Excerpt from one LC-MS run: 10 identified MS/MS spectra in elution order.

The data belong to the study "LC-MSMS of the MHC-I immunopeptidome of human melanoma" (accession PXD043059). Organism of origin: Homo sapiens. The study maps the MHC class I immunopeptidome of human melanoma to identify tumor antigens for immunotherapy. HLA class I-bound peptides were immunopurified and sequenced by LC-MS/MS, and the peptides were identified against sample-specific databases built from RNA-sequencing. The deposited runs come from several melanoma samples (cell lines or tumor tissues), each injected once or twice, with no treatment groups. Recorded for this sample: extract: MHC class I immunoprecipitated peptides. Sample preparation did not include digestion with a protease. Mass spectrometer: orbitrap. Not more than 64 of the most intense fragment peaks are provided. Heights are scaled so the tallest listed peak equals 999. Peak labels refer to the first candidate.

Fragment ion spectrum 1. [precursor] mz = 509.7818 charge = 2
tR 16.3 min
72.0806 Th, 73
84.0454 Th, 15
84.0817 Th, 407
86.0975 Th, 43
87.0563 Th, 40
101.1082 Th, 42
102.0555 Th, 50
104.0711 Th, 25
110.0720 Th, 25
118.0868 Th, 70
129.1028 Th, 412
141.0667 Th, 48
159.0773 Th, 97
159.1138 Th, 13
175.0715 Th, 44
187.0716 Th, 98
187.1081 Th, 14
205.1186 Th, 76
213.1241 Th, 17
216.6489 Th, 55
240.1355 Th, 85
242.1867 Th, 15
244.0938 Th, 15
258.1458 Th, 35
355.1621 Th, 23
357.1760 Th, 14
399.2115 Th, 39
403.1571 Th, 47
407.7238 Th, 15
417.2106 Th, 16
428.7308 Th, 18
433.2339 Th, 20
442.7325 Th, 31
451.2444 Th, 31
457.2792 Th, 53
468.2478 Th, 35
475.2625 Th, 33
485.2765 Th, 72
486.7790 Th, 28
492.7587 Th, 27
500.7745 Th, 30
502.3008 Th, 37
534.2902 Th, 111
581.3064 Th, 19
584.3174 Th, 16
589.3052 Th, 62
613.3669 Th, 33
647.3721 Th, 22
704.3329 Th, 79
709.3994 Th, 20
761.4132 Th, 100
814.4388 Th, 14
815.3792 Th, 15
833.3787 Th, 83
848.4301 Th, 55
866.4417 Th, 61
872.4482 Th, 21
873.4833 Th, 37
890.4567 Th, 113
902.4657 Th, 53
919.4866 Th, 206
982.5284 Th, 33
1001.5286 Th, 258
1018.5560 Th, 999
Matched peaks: 118.0868 y_1 +V, 205.1186 y_2 +S, 534.2902 y_5 +KNS, 647.3721 y_6 +I, 761.4132 y_7 +N, 890.4567 y_8 +E, 258.1458 b_2 +KE, 485.2765 b_4 +NI, 613.3669 b_5 +K, 814.4388 b_7 +NS, 407.7238 b_7++, 451.2444 b_8++ +S, 187.1081 y_2-H2O, 872.4482 y_8-H2O, 240.1355 b_2-H2O, 355.1621 b_3-NH3, 468.2478 b_4-NH3, 709.3994 b_6-H2O, 399.2115 b_7-NH3++, 442.7325 b_8-NH3++, 101.1082 a_1, 457.2792 a_4, 500.7745 prec-H2O++, 1018.5560 prec, 357.1760 ENI internal, 417.2106 KNSS internal, 72.0806 Imm-V, 84.0454 Imm-E-H2O, 84.0817 Imm-K-NH3, 86.0975 Imm-L/I, 87.0563 Imm-N, 102.0555 Imm-E
Putative peptide: KENIKNSSV - 99%
Modifications: none
Chemical formula: C42H75N13O16
Observed mass: 1017.549 Da
Probable second peptide in the scan: GEEDNSRNV (2+), giving 187.0716 b_2, 475.2625 y_4, 589.3052 y_5, 704.3329 y_6, 833.3787 y_7

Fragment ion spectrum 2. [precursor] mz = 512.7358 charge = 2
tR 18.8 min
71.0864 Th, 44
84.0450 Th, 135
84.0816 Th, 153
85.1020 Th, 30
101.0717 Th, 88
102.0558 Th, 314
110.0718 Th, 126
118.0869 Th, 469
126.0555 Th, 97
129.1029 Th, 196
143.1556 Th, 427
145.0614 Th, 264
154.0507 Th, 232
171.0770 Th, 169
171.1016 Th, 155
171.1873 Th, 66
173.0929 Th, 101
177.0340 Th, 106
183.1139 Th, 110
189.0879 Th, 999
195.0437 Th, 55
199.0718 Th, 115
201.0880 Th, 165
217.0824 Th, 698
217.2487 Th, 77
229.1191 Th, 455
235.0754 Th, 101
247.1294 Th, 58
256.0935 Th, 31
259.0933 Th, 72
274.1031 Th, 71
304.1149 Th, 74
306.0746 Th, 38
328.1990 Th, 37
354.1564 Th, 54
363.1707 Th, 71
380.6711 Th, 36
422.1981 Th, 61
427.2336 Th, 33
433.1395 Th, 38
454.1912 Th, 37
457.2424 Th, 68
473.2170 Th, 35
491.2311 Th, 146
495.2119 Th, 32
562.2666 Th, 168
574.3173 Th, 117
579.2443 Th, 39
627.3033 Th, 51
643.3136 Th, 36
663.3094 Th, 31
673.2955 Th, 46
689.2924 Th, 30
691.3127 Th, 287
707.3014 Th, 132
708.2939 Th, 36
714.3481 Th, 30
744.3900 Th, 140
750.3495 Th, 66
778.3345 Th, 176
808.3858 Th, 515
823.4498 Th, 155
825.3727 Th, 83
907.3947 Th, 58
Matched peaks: 118.0869 y_1 +V, 247.1294 y_2 +E, 574.3173 y_5 +KQA, 808.3858 y_7 +SM[Oxidation], 217.0824 b_2 +SE, 304.1149 b_3 +S, 579.2443 b_5 +M[Oxidation]K, 707.3014 b_6 +Q, 354.1564 b_6++, 778.3345 b_7 +A, 907.3947 b_8 +E, 454.1912 b_8++, 229.1191 y_2-H2O, 744.3900 y_7-CH4SO, 199.0718 b_2-H2O, 433.1395 b_4-H2O, 689.2924 b_6-H2O, 380.6711 b_7-H2O++, 189.0879 a_2, 750.3495 a_7, 173.0929 AE-CO internal, 201.0880 AE internal, 235.0754 SM[Oxidation] internal, 328.1990 KQA internal, 363.1707 SM[Oxidation]K internal, 457.2424 KQAE internal, 491.2311 SM[Oxidation]KQ internal, 84.0450 Imm-E-H2O, 84.0816 Imm-K-NH3, 101.0717 Imm-Q, 102.0558 Imm-E
Putative peptide: SESM[Oxidation]KQAEV - 99%
Modifications: oxidation on M4
Chemical formula: C40H69N11O18S
Observed mass: 1023.457 Da

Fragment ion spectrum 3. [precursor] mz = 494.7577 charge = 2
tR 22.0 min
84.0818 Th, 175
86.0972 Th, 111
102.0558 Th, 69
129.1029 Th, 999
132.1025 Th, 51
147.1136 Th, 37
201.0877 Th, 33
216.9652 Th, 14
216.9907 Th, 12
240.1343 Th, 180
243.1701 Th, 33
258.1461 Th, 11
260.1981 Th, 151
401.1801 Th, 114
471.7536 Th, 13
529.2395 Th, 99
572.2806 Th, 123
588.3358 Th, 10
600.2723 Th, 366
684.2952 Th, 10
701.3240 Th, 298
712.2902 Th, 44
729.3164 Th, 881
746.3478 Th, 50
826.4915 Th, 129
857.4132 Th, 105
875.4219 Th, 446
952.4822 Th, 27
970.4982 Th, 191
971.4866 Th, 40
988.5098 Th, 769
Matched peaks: 132.1025 y_1 +I, 260.1981 y_2 +K, 588.3358 y_6, 401.1801 b_3 +RED, 529.2395 b_5 +AG, 600.2723 b_6 +A, 729.3164 b_7 +E, 857.4132 b_8 +K, 243.1701 y_2-NH3, 712.2902 b_7-NH3, 572.2806 a_6, 701.3240 a_7, 988.5098 prec, 84.0818 Imm-K-NH3, 86.0972 Imm-L/I, 102.0558 Imm-E
Putative peptide: REDAGAEKI - 99%
Modifications: none
Chemical formula: C40H69N13O16
Observed mass: 987.501 Da

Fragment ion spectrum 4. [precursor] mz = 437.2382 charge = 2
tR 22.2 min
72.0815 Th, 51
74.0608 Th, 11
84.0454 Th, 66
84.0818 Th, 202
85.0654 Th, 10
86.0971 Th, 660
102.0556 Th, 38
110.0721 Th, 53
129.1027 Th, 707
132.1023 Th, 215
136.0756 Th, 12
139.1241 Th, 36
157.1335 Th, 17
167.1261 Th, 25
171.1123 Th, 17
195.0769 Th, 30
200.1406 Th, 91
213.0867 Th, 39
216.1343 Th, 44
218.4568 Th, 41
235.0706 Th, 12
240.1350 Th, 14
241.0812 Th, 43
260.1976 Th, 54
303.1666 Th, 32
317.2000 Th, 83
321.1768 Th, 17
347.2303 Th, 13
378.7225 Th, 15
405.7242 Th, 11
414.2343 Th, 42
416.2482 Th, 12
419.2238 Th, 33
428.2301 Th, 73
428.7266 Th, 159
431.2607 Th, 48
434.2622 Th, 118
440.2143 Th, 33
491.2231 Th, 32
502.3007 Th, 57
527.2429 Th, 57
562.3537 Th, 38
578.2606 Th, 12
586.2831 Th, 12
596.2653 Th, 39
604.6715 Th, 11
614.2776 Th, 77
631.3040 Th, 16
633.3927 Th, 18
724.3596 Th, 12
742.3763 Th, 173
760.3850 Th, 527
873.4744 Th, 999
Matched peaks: 132.1023 y_1 +I, 260.1976 y_2 +K, 347.2303 y_3 +S, 434.2622 y_4 +S, 562.3537 y_5 +K, 633.3927 y_6 +A, 317.2000 y_6++, 241.0812 b_2 +[Gln->pyro-Glu]-QE, 440.2143 b_4 +AK, 527.2429 b_5 +S, 614.2776 b_6 +S, 742.3763 b_7 +K, 416.2482 y_4-H2O, 596.2653 b_6-H2O, 724.3596 b_7-H2O, 84.0454 a_1, 213.0867 a_2, 586.2831 a_6, 428.2301 prec-H2O++, 428.7266 prec-NH3++, 303.1666 KSS internal, 431.2607 KSSK internal, 84.0818 Imm-K-NH3, 86.0971 Imm-L/I, 102.0556 Imm-E
Putative peptide: [Gln->pyro-Glu]-QEAKSSKI - 99%
Modifications: cyclisation to pyroglutamate on the N-terminus
Chemical formula: C37H64N10O14
Observed mass: 872.462 Da

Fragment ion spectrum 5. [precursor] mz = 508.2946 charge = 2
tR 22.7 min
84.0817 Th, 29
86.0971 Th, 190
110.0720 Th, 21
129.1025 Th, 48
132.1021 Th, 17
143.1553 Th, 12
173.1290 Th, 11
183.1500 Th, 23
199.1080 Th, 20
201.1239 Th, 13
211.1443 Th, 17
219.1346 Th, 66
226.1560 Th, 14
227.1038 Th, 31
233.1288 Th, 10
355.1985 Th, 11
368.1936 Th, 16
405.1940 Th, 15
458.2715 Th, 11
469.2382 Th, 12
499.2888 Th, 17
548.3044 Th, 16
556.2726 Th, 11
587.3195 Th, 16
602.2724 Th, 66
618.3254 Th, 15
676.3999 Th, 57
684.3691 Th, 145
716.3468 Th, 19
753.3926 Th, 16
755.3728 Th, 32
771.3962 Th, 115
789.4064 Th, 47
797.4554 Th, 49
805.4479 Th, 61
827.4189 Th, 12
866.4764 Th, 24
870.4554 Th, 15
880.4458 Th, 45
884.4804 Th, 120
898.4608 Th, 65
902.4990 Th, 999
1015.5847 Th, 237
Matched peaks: 132.1021 y_1 +L, 219.1346 y_2 +S, 548.3044 y_5 +NSK, 676.3999 y_6 +K, 805.4479 y_7 +E, 902.4990 y_8 +P, 211.1443 b_2 +IP, 797.4554 b_7, 884.4804 b_8 +S, 201.1239 y_2-H2O, 866.4764 b_8-H2O, 183.1500 a_2, 499.2888 prec-H2O++, 1015.5847 prec, 199.1080 PE-CO internal, 227.1038 PE internal, 355.1985 PEK internal, 458.2715 KNSK internal, 469.2382 PEKN internal, 556.2726 PEKNS internal, 684.3691 PEKNSK internal, 84.0817 Imm-K-NH3, 86.0971 Imm-L/I
Putative peptide: IPEKNSKSL - 99%
Modifications: none
Chemical formula: C44H78N12O15
Observed mass: 1014.575 Da

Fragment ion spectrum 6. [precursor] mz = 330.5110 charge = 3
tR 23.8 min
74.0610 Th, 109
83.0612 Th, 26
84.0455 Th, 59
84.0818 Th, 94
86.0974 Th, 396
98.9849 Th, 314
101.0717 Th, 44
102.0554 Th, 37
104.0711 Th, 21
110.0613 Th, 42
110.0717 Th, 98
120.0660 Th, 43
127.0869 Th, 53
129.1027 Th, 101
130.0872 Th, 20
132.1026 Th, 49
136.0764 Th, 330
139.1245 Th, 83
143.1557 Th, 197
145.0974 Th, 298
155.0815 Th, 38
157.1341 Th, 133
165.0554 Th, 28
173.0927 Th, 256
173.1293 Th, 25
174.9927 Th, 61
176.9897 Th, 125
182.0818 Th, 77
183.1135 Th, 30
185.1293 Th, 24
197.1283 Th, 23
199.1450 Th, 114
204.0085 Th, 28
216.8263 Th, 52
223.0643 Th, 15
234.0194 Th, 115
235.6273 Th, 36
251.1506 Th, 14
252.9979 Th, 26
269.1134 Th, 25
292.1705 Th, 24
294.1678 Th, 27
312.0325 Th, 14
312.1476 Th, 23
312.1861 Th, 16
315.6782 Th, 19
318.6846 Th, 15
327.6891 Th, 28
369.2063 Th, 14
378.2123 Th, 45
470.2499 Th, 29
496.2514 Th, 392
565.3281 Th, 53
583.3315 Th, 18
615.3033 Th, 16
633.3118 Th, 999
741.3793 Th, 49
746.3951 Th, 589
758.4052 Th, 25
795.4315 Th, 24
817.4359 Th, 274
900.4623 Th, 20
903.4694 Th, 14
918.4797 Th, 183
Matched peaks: 182.0818 y_1 +Y, 269.1134 y_2 +S, 496.2514 y_4 +RA, 633.3118 y_5 +H, 746.3951 y_6 +L, 817.4359 y_7 +A, 918.4797 y_8 +T, 173.0927 b_2 +AT, 615.3033 y_5-H2O, 900.4623 y_8-H2O, 155.0815 b_2-H2O, 145.0974 a_2, 157.1341 AL-CO internal, 185.1293 AL internal, 251.1506 LH internal, 294.1678 HR internal, 74.0610 Imm-T, 86.0974 Imm-L/I, 110.0717 Imm-H, 136.0764 Imm-Y
Putative peptide: ATALHRASY - 99%
Modifications: none
Chemical formula: C43H68N14O13
Observed mass: 988.511 Da

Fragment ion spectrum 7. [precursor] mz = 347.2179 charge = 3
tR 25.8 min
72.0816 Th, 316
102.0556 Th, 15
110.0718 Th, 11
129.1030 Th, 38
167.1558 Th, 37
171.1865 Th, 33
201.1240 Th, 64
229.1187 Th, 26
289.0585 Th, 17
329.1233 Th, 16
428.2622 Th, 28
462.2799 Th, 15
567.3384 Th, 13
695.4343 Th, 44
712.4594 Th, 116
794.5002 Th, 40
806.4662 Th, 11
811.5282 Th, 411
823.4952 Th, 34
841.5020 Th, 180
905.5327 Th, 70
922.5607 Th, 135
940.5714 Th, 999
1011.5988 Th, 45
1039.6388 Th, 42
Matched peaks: 428.2622 y_4, 712.4594 y_6 +KR, 811.5282 y_7 +V, 940.5714 y_8 +E, 229.1187 b_2 +VE, 922.5607 b_8, 567.3384 y_5-NH3, 695.4343 y_6-NH3, 794.5002 y_7-NH3, 462.2799 y_8-NH3++, 905.5327 b_8-NH3, 201.1240 a_2, 1039.6388 prec, 72.0816 Imm-V, 102.0556 Imm-E
Putative peptide: VEVKRPRGV - 99%
Modifications: none
Chemical formula: C45H82N16O12
Observed mass: 1038.632 Da

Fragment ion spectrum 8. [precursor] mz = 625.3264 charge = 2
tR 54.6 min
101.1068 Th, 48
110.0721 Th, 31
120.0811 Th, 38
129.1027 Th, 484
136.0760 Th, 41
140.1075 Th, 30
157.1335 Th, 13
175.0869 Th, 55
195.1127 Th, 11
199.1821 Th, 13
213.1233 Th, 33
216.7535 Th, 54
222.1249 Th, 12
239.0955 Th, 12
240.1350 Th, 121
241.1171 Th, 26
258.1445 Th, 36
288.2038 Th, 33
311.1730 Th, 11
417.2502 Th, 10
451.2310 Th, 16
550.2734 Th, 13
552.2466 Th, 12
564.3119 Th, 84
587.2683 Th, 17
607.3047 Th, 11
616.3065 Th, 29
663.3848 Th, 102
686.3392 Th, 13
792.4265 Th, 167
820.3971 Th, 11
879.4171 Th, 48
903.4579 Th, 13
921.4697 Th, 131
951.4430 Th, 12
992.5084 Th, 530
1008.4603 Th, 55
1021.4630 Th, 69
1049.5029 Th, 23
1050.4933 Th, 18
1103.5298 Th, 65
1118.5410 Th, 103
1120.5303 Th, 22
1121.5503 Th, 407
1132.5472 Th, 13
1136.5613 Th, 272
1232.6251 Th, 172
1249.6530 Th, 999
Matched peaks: 288.2038 y_2 +RI, 417.2502 y_3 +E, 564.3119 y_4 +F, 663.3848 y_5 +V, 792.4265 y_6 +E, 921.4697 y_7 +E, 992.5084 y_8 +A, 1121.5503 y_9 +E, 258.1445 b_2 +KE, 587.2683 b_5 +AEE, 686.3392 b_6 +V, 1118.5410 b_9 +FER, 903.4579 y_7-H2O, 1103.5298 y_9-H2O, 240.1350 b_2-H2O, 241.1171 b_2-NH3, 311.1730 b_3-H2O, 101.1068 a_1, 1249.6530 prec, 120.0811 Imm-F
Putative peptide: KEAEEVFERI - 99%
Modifications: none
Chemical formula: C55H88N14O19
Observed mass: 1248.638 Da

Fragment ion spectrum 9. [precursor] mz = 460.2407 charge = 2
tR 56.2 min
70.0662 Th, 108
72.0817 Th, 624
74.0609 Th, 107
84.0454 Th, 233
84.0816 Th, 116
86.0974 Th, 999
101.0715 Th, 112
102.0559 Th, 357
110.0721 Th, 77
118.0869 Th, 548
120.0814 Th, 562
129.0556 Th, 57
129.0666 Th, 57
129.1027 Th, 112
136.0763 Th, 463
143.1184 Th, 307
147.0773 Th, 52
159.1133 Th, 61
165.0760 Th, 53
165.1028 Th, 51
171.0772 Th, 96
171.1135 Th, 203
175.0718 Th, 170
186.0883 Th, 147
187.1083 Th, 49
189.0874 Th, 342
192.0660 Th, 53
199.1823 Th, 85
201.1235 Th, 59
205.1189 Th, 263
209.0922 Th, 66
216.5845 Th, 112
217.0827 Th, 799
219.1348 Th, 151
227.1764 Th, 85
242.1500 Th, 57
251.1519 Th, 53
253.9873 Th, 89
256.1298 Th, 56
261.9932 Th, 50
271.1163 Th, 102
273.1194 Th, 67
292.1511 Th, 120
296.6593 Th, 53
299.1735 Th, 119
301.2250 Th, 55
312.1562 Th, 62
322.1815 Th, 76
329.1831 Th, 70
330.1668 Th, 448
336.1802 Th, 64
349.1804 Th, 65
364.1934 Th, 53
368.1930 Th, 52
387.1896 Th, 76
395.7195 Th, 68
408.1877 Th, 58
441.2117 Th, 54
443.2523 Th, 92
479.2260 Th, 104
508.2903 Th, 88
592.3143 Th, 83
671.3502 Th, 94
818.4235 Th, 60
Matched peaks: 118.0869 y_1 +V, 205.1189 y_2 +S, 292.1511 y_3 +S, 217.0827 b_2 +SE, 330.1668 b_3 +I, 443.2523 b_4 +L, 187.1083 y_2-H2O, 312.1562 b_3-H2O, 189.0874 a_2, 143.1184 LG-CO internal, 147.0773 SS-CO internal, 171.1135 LG internal, 175.0718 SS internal, 186.0883 GQ internal, 199.1823 IL-CO internal, 227.1764 IL internal, 273.1194 GQS internal, 299.1735 LGQ internal, 72.0817 Imm-V, 84.0454 Imm-E-H2O, 86.0974 Imm-L/I, 101.0715 Imm-Q, 102.0559 Imm-E
Putative peptide: SEILGQSSV - 95%
Modifications: none
Chemical formula: C38H66N10O16
Observed mass: 918.467 Da

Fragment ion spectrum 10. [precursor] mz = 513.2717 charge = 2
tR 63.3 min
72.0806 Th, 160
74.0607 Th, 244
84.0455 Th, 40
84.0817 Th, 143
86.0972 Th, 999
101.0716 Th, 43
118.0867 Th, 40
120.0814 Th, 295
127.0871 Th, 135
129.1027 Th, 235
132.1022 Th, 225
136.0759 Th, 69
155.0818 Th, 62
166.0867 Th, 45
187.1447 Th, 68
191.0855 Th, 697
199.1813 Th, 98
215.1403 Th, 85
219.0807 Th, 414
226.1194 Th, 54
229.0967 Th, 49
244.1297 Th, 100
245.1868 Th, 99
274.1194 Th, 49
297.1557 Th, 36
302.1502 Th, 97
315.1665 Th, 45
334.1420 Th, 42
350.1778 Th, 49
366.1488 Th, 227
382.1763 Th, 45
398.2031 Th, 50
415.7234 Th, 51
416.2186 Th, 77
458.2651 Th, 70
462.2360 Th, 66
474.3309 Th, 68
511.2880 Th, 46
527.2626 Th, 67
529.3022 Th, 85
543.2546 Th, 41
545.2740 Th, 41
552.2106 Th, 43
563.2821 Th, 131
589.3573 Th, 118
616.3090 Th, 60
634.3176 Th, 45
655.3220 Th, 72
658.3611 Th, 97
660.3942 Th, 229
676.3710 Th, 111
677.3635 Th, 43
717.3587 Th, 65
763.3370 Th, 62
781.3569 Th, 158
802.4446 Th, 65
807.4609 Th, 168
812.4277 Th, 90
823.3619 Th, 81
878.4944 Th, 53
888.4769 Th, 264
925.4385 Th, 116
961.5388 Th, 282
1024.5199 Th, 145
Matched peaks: 132.1022 y_1 +L, 245.1868 y_2 +L, 474.3309 y_4 +KT, 589.3573 y_5 +D, 660.3942 y_6 +A, 807.4609 y_7 +F, 878.4944 y_8 +A, 219.0807 b_2 +M[Oxidation]A, 366.1488 b_3 +F, 552.2106 b_5 +AD, 781.3569 b_7 +KT, 155.0818 b_2-CH4SO, 302.1502 b_3-CH4SO, 616.3090 b_6-CH4SO, 717.3587 b_7-CH4SO, 382.1763 b_7-H2O++, 191.0855 a_2, 187.1447 TL-CO internal, 215.1403 TL internal, 244.1297 DK internal, 315.1665 ADK internal, 334.1420 FAD internal, 458.2651 DKTL internal, 462.2360 FADK internal, 74.0607 Imm-T, 84.0817 Imm-K-NH3, 86.0972 Imm-L/I, 120.0814 Imm-F
Putative peptide: M[Oxidation]AFADKTLL - 99%
Modifications: oxidation on M1
Chemical formula: C46H76N10O14S
Observed mass: 1024.529 Da